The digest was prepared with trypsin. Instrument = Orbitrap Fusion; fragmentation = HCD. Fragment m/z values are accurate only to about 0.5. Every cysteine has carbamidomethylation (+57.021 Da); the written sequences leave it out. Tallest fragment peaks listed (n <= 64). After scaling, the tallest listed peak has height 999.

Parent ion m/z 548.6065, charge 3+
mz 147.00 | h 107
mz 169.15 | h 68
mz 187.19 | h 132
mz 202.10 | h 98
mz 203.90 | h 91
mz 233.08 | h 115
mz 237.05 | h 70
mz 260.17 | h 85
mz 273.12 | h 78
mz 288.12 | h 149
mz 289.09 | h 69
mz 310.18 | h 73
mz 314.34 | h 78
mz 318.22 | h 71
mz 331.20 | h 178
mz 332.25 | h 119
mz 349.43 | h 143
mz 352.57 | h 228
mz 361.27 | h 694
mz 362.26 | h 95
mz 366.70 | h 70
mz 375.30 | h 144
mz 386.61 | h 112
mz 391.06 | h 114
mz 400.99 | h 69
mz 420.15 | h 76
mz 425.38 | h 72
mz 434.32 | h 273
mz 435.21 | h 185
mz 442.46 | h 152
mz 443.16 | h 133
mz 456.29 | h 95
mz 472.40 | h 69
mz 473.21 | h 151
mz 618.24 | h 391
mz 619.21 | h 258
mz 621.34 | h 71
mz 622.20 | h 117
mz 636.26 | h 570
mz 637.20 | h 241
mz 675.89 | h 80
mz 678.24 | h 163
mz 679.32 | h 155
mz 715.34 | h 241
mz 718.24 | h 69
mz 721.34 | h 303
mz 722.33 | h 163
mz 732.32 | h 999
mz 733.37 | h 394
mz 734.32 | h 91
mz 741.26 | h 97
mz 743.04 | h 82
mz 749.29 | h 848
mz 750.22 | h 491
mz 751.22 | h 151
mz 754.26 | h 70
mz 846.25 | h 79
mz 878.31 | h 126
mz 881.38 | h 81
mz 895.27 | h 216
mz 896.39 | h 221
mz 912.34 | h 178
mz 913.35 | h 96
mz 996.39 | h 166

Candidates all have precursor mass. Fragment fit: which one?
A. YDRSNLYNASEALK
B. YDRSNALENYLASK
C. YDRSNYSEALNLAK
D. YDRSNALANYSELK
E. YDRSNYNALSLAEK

Final answer: A, YDRSNLYNASEALK.

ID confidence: secure, 99%
Peak annotations: y1+ = 147.00, y2+ = 260.17, y3+ = 331.20, y7++ = 366.70, b6++ = 375.30, y4-NH3+ = 443.16, y6+ = 618.24, b5+ = 636.26, b5+ iso1 = 637.20, y7-NH3+ = 715.34, a6+ = 721.34, y7+ = 732.32, y7+ iso1 = 733.37, b6+ or b13++ = 749.29, y8+ or b7-NH3+ = 895.27, b7+ = 912.34, b7+ iso1 = 913.35